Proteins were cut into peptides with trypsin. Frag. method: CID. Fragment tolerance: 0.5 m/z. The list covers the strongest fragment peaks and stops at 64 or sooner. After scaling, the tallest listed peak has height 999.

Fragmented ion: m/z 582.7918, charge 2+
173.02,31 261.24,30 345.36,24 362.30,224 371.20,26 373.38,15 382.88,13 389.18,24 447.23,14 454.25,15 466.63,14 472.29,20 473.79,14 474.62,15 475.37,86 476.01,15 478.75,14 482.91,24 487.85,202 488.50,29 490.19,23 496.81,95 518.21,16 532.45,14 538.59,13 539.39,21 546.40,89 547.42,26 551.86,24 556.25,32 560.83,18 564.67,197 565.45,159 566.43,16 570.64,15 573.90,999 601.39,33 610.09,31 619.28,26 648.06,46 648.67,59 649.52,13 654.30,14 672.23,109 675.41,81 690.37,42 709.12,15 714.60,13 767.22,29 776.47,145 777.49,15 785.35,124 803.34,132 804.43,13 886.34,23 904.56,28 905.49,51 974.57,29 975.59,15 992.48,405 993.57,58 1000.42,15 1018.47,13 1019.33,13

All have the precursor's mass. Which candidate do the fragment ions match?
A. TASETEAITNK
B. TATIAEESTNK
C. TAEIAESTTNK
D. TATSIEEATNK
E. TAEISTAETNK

Choice A (TASETEAITNK). The b and y ions that match come to 18 for A, 9 for B, 9 for C, 11 for D and 9 for E.

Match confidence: firm
Labelled peaks: 573.90 is parent-H2O²⁺; 992.48 is y9; 362.30 is y3; 487.85 is y9-H2O²⁺; 776.47 is y7; 803.34 is b8; 785.35 is b8-H2O; 672.23 is b7-H2O; 496.81 is y9²⁺; 546.40 is y5; 475.37 is y4; 675.41 is y6; 993.57 is y9 M+1; 905.49 is y8; 690.37 is b7; 601.39 is b6-H2O; 173.02 is b2; 261.24 is y2; 974.57 is y9-H2O; 904.56 is b9; 371.20 is b4-H2O; 619.28 is b6; 547.42 is y5 M+1; 389.18 is b4; 490.19 is b5; 472.29 is b5-H2O; 777.49 is y7 M+1; 804.43 is b8 M+1